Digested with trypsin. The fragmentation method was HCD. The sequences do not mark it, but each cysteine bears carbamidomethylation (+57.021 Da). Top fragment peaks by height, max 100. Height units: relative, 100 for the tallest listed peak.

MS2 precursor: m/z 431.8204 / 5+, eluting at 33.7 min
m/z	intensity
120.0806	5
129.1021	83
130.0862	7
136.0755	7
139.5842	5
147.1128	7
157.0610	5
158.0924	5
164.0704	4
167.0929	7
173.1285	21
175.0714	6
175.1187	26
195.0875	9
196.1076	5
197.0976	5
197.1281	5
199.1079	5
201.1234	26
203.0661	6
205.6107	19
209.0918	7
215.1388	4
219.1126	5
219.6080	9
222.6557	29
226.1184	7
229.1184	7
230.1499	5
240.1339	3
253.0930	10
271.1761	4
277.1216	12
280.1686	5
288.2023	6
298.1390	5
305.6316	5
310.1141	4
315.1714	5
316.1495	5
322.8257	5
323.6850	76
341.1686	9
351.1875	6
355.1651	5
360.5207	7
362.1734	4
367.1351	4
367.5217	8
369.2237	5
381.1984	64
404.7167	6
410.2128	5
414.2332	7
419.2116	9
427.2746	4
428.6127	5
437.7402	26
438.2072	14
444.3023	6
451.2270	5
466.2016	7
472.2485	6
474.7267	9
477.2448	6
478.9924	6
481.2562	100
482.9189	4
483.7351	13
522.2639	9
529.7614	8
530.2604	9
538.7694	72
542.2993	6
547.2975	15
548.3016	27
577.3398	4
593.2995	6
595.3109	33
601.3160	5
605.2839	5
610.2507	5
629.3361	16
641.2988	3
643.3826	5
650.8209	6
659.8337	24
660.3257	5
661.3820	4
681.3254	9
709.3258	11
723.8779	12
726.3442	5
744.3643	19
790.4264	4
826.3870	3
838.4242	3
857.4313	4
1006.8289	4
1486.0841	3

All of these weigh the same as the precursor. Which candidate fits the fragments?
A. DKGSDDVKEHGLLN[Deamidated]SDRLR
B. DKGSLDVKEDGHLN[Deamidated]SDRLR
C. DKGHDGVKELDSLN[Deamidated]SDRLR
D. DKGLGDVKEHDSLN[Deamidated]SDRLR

Which one? C, DKGHDGVKELDSLN[Deamidated]SDRLR.

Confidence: almost certain
Peak labels: [(175.1187, "y1"), (288.2023, "y2"), (444.3023, "y3"), (222.6557, "y3++"), (280.1686, "y4++"), (323.6850, "y5++"), (381.1984, "y6++"), (437.7402, "y7++"), (481.2562, "y8++"), (538.7694, "y9++"), (595.3109, "y10++"), (659.8337, "y11++"), (723.8779, "y12++"), (482.9189, "y12+++"), (438.2072, "b4"), (219.6080, "b4++"), (277.1216, "b5++"), (610.2507, "b6"), (305.6316, "b6++"), (709.3258, "b7"), (355.1651, "b7++"), (419.2116, "b8++"), (483.7351, "b9++"), (322.8257, "b9+++"), (360.5207, "b10+++"), (158.0924, "y1-NH3"), (271.1761, "y2-NH3"), (427.2746, "y3-NH3"), (542.2993, "y4-NH3"), (629.3361, "y5-NH3"), (315.1714, "y5-NH3++"), (744.3643, "y6-NH3"), (472.2485, "y8-H2O++"), (529.7614, "y9-H2O++"), (530.2604, "y9-NH3++"), (650.8209, "y11-H2O++"), (226.1184, "b2-H2O"), (410.2128, "b8-H2O++"), (474.7267, "b9-H2O++"), (681.3254, "a7"), (167.0929, "internal-GH-CO"), (173.1285, "internal-SL-CO"), (175.0714, "internal-DS-CO"), (195.0875, "internal-GH"), (201.1234, "internal-SL"), (203.0661, "internal-DS"), (229.1184, "internal-LD"), (253.0930, "internal-HD"), (298.1390, "internal-LDS-H2O"), (310.1141, "internal-GHD"), (316.1495, "internal-LDS"), (367.1351, "internal-GHDG"), (414.2332, "internal-GVKE")]